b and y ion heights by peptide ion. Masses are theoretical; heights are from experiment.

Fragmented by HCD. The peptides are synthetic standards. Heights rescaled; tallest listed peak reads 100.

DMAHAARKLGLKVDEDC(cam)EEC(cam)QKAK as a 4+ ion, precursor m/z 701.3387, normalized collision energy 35
147.113: 100% [y1] / 218.150: 84% [y2] / 247.075: 78% [b2] / 318.112: 12% [b3] / 346.245: 49% [y3] /
455.171: 29% [b4] / 474.303: 18% [y4] / 497.766: 12% [b9 2+] / 526.208: 22% [b5] / 526.729: 24% [y8 2+] /
582.819: 12% [b11 2+] / 584.302: 18% [b16 3+] / 634.334: 63% [y5] / 637.645: 31% [b17 3+] / 646.866: 47% [b12 2+] /
753.914: 31% [b14 2+] / 759.716: 20% [y19 3+] / 763.377: 69% [y6] / 783.395: 47% [y20 3+] / 818.435: 33% [b15 2+] /
829.081: 37% [y21 3+] / 852.760: 37% [y22 3+] / 875.949: 35% [b16 2+] / 892.419: 47% [y7] / 961.453: 14% [y16 2+] /
1020.485: 18% [b18 2+] / 1052.450: 31% [y8] / 1085.007: 22% [b19 2+] / 1167.477: 12% [y9]

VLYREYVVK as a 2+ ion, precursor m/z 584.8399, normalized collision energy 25
147.113: 68% [y1] / 213.160: 7% [b2] / 246.181: 41% [y2] / 412.719: 6% [b6 2+] / 462.253: 11% [b7 2+] /
478.764: 5% [y7 2+] / 508.313: 13% [y4] / 535.306: 13% [y8 2+] / 661.367: 10% [b5] / 824.430: 19% [b6] /
923.499: 92% [b7] / 956.520: 15% [y7] / 1022.567: 100% [b8]

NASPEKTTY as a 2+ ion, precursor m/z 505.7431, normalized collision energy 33
182.081: 30% [y1] / 186.087: 100% [b2] / 273.119: 19% [b3] / 283.129: 9% [y2] / 369.687: 58% [y6 2+] /
384.177: 3% [y3] / 413.203: 8% [y7 2+] / 512.271: 30% [y4] / 627.310: 3% [b6] / 641.314: 14% [y5] /
728.357: 4% [b7] / 738.367: 81% [y6] / 825.399: 38% [y7] / 829.405: 4% [b8] / 896.436: 2% [y8]